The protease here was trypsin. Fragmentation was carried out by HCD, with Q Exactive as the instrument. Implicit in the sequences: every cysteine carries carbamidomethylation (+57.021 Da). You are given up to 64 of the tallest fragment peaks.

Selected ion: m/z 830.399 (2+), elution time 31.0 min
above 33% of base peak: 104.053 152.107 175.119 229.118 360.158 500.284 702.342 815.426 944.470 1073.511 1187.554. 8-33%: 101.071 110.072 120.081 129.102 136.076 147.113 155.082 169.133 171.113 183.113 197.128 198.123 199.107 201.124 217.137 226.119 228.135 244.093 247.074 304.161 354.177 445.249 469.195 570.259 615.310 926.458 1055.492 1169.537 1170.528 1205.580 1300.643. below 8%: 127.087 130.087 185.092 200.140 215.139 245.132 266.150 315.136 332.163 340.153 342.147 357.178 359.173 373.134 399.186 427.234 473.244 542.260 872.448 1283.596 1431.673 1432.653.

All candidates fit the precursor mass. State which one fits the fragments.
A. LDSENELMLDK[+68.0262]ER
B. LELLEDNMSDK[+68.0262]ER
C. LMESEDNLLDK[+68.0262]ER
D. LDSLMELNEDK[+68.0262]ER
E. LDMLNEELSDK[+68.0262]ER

Answer: E, LDMLNEELSDK[+68.0262]ER.

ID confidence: very high
Peaks accounted for: immonium M (104.053); y1 (175.119); int. LN-CO (200.140); a2 (201.124); int. ML-CO (217.137); int. LN (228.135); b2 (229.118); int. NE (244.093); int. ML (245.132); int. DM (247.074); y2 (304.161); a3 (332.163); b3-H2O (342.147); int. LNE (357.178); int. MLN (359.173); b3 (360.158); int. NEE (373.134); int. SDK[+68.0262] (399.186); a4 (445.249); b4 (473.244); y3 (500.284); b5-NH3 (570.259); y4 (615.310); y5 (702.342); y6 (815.426); y7-H2O (926.458); y7 (944.470); y8-H2O (1055.492); y8 (1073.511); y9-H2O (1169.537); y9-NH3 (1170.528); y9 (1187.554); y10 (1300.643); y11 (1431.673)